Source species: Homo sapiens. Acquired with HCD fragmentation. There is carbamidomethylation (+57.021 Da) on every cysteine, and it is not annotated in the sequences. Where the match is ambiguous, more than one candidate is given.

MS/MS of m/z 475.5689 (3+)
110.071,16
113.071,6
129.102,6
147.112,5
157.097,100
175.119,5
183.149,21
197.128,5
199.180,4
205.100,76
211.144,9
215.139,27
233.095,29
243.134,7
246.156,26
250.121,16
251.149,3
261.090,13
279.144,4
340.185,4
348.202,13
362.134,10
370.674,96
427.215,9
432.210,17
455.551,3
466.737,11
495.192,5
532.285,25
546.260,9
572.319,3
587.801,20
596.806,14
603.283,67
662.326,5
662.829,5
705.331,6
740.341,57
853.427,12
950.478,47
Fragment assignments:
ion	m/z
y1	175.119
y2	246.156
y5	546.260
y6	603.283
y7	740.341
y7 2+	370.674
y8	853.427
y8 2+	427.215
y9	950.478
y10 2+	532.285
y11 2+	596.806
y12 2+	662.326
b2	233.095
b3	362.134
y9-H2O 2+	466.737
y11-H2O 2+	587.801
a2	205.100
int(IP-CO)	183.149
int(IP)	211.144
int(EI-CO)	215.139
int(EI)	243.134
int(IH)	251.149
int(ME)	261.090
int(EIP)	340.185
int(PIH)	348.202
imm(H)	110.071
y12 2+ M+1	662.829
Proposed peptide: TMEIPIHGNGEAR
Est. probability: 99%
Molecular formula: C59H97N19O20S
Monoisotopic mass: 1423.6878 Da
Mass error: -2.1 ppm
Matched intensity: 78%
Cleavages seen: 10 of 12
Organism: Homo sapiens